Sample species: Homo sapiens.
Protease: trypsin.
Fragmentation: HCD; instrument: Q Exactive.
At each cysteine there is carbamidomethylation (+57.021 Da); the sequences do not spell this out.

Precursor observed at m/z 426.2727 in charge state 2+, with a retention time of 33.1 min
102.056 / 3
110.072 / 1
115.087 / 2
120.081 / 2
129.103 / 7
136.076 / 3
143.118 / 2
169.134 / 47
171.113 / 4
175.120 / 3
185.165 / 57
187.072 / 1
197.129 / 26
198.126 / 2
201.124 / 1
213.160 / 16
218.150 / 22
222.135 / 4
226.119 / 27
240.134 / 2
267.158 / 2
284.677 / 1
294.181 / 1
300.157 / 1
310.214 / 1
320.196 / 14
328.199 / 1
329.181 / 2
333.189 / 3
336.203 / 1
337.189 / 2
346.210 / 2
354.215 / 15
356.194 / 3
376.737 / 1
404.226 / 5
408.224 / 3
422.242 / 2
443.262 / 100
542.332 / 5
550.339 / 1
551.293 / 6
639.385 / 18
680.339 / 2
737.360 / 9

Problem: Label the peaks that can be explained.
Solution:
443.262,y4
185.165,a2
169.134,PV-CO internal
226.119,PQ internal
197.129,PV internal
218.150,y2
639.385,y6
213.160,b2
354.215,PQK internal
320.196,y6++
542.332,y5
222.135,y4++
346.210,y3
198.126,PQ-CO internal
422.242,PVPQ internal
329.181,y3-NH3
310.214,b3
201.124,y2-NH3
550.339,PVPQK internal
294.181,PVP internal
376.737,y7++
328.199,y3-H2O

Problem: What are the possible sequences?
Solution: VLPVPQKA
Certainty: 0.99

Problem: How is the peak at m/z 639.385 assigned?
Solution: mz=639.385; ion=y6; description=the last 6 residues (PVPQKA), charge 1+

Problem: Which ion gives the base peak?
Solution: At m/z 443.262 the ion is y4, which denotes the last 4 residues (PQKA), charge 1+.

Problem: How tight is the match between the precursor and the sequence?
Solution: Referenced to the computed m/z of 426.2711, the error is +3.8 ppm.

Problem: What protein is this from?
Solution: Beta-casein (CSN2, P02666, Bos taurus), residues 185 to 192.